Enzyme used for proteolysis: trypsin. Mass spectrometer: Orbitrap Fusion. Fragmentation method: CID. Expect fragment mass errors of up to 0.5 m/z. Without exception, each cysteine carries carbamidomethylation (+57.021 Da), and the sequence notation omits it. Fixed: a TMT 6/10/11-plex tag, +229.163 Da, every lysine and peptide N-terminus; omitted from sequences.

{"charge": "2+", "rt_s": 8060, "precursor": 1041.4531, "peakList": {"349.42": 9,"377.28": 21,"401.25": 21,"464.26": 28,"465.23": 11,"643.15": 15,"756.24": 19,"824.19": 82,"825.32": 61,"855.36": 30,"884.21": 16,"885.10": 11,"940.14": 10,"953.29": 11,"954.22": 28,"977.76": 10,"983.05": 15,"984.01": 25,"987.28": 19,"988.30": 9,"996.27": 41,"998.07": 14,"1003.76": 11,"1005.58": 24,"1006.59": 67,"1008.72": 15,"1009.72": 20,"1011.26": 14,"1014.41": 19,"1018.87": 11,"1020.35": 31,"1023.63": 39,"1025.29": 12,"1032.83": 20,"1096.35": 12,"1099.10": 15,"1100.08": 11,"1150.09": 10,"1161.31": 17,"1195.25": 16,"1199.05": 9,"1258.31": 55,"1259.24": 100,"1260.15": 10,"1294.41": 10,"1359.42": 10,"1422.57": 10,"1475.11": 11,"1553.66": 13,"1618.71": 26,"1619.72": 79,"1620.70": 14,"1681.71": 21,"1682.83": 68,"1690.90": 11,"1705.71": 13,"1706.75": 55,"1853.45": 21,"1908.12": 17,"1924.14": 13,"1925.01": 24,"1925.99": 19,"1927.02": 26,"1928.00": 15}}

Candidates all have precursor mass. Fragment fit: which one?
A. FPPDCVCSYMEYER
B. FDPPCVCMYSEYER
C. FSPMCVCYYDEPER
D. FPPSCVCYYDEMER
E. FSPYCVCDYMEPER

Option E: FSPYCVCDYMEPER. Matched ions (b and y): 5 for A, 4 for B, 7 for C, 5 for D and 12 for E.

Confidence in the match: 99%
Peak annotations: 824.19 (y6); 464.26 (b2); 1618.71 (y12); 1681.71 (b11); 377.28 (b1); 401.25 (y3); 1705.71 (y13); 465.23 (b2 isotope)